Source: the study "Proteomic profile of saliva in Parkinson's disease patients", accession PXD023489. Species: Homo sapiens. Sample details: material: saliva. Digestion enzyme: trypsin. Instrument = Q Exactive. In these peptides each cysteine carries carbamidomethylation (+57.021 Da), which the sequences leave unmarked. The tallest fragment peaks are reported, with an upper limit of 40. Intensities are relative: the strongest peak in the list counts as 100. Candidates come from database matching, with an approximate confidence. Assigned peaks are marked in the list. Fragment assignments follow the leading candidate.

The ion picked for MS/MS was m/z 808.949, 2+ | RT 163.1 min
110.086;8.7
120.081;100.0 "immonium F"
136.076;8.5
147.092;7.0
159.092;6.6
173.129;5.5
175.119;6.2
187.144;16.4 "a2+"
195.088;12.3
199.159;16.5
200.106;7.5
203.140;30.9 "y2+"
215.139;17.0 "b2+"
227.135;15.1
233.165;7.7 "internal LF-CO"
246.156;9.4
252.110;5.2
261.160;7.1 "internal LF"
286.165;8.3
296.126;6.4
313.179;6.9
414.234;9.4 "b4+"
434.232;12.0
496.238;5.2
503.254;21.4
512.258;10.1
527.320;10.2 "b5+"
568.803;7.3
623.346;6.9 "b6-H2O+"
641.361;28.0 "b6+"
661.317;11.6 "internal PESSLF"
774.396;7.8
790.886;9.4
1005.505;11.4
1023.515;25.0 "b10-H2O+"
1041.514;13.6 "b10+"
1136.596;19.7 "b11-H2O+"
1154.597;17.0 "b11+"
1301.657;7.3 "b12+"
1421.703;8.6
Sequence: TLAQLNPESSLFIIA (near certain)
Share of listed intensity explained: 60%; Cleavages seen: 8 of 14; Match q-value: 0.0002; Protein match: Glucose-6-phosphate isomerase (GPI, P06744); Location: 195-209